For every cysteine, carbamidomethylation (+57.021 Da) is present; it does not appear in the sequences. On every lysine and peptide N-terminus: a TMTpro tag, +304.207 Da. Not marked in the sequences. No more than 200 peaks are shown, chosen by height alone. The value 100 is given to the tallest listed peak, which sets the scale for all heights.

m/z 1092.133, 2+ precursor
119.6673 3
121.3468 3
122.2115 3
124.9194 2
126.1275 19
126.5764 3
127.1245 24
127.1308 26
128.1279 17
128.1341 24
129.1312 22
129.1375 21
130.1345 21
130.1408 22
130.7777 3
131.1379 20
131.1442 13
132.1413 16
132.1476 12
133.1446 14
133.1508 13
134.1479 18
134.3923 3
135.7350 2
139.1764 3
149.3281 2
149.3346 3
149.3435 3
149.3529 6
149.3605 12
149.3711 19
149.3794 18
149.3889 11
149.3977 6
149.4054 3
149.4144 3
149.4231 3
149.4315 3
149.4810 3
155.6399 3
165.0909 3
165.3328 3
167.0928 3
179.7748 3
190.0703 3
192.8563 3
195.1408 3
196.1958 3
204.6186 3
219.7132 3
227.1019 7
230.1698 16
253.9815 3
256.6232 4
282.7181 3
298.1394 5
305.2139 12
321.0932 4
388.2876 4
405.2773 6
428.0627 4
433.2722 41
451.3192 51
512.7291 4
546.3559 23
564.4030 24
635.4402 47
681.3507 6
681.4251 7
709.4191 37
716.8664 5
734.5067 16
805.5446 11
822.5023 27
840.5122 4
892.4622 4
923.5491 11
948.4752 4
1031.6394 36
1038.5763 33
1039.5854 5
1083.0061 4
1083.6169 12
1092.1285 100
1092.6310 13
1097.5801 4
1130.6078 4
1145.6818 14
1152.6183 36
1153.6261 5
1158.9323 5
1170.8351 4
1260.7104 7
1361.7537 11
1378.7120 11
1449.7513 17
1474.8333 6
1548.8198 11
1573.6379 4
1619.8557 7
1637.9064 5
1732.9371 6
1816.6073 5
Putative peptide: QIYLTDNPEAVAIK (confidence 0.99)
PTMs: only the fixed ones
Chemical formula: C87[13C]14H165N19[15N]4O29
Bond coverage: 12 of 13
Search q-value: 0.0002
Stretches of unproven order: P8-E9
Ion assignments: 126.1275 tag reporter, 127.1245 tag reporter, 127.1308 tag reporter, 128.1279 tag reporter, 128.1341 tag reporter, 129.1312 tag reporter, 129.1375 tag reporter, 130.1345 tag reporter, 130.1408 tag reporter, 131.1379 tag reporter, 131.1442 tag reporter, 132.1413 tag reporter, 132.1476 tag reporter, 133.1446 tag reporter, 133.1508 tag reporter, 134.1479 tag reporter, 227.1019 internal PE, 298.1394 internal PEA, 305.2139 intact tag, 405.2773 a1+, 433.2722 b1+, 451.3192 y1+, 546.3559 b2+, 564.4030 y2+, 635.4402 y3+, 681.4251 a3+, 709.4191 b3+, 734.5067 y4+, 805.5446 y5+, 822.5023 b4+, 923.5491 b5+, 1031.6394 y7+, 1038.5763 b6+, 1039.5854 b6+ 13C, 1083.6169 precursor-NH3++, 1092.1285 precursor++, 1092.6310 precursor++ 13C, 1145.6818 y8+, 1152.6183 b7+, 1153.6261 b7+ 13C, 1260.7104 y9+, 1361.7537 y10+, 1378.7120 b9+, 1449.7513 b10+, 1474.8333 y11+, 1548.8198 b11+, 1619.8557 b12+, 1637.9064 y12+, 1732.9371 b13+

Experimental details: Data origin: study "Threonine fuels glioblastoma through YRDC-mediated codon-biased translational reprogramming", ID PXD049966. Species: Homo sapiens. Cell pellets lysed in NP-40 buffer with protease and phosphatase inhibitors; 50 µg protein trypsin-digested, TMTpro labelled, fractionated, and analysed on an Orbitrap Fusion Lumos with MS2 acquisition. The sample: strain: GSC456; material: glioblastoma stem cells; health: glioblastoma; fraction: 04. Proteolysis was carried out with trypsin. Instrument used: Orbitrap Fusion Lumos. Fragmentation used: HCD.